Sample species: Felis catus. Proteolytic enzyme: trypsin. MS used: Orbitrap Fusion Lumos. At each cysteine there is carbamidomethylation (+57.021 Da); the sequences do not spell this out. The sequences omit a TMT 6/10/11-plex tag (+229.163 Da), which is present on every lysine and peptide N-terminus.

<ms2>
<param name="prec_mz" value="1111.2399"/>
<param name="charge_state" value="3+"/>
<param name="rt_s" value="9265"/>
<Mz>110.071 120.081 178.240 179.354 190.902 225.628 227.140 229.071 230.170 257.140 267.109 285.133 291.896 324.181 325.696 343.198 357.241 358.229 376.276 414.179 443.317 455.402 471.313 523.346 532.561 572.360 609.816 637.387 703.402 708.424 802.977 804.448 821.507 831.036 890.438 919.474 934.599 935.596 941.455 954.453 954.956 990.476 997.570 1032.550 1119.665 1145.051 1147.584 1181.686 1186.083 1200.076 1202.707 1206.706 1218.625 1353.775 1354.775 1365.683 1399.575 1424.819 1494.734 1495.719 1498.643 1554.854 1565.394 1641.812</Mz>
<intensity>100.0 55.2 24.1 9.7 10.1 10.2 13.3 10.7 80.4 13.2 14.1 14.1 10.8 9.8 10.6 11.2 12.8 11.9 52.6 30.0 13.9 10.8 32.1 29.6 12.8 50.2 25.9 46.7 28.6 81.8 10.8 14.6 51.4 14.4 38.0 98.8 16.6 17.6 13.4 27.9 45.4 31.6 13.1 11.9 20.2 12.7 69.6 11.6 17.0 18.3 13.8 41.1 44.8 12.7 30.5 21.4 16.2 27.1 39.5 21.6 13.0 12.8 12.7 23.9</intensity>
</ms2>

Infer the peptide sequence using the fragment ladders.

With m/z 1111.2399 and charge 3+, the precursor has a neutral mass of 3330.698 Da.

The y ladder begins at 19.018 (water plus a proton) and is read from the C-terminus:
y1 376.276: +357.258 = K(+229.16)
y2 523.346: +147.070 = F
y3 637.387: +114.041 = N
y4 708.424: +71.037 = A
y5 821.507: +113.083 = L/I
y6 934.599: +113.092 = L/I
y8 1119.665: +185.066 = a gap, perhaps A + N, or G + Q
y9 1206.706: +87.041 = S
y10 1353.775: +147.069 = F
y11 1424.819: +71.044 = A
The whole peptide (MH+) lies 1906.89 above the last y ion, matching an unread stretch

b ions: N-terminus first, starting mass one proton (1.007):
b? 358.229: +357.222 = a gap, perhaps Q, or A + G, after taking off the terminal +229.16
b? 471.313: +113.084 = L/I
b? 572.360: +101.047 = T
b? 703.402: +131.042 = M
b? 804.448: +101.046 = T
b? 919.474: +115.026 = D
b? 1032.550: +113.076 = L/I
b? 1147.584: +115.034 = D
b? 1218.625: +71.041 = A
b? 1365.683: +147.058 = F
b? 1494.734: +129.051 = E
b? 1641.812: +147.078 = F

From b 1641.812, y 1424.819 and the neutral mass: 266.08 = an unread stretch

Result: {357.222}LTMTDLDAFEF{266.08}AFS{185.066}LLANFK, incomplete where a mass is shown. I and L are not distinguished.

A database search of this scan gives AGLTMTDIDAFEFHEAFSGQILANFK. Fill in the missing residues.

357.222: (+229.16)-AG, 357.222 by calculation
266.08: HE, 266.102 by calculation
185.066: GQ, 185.080 by calculation
Its calculated mass is 3330.700 Da, and the precursor gives 3330.698.

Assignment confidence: 99%
Assigned peaks:
ion	m/z
y1	376.276
y2	523.346
y3	637.387
y4	708.424
y5	821.507
y6	934.599
y8	1119.665
y9	1206.706
y10	1353.775
y11	1424.819
b2	358.229
b3	471.313
b4	572.360
b5	703.402
b6	804.448
b7	919.474
b8	1032.550
b9	1147.584
b10	1218.625
b11	1365.683
b12	1494.734
b13	1641.812
b15++	954.453
a3	443.317
internal FH-CO	257.140
internal HE	267.109
internal FH	285.133
internal EFH	414.179
Imm-H	110.071
Imm-F	120.081
tag ion	230.170
y6 isotope	935.596
b15++ isotope	954.956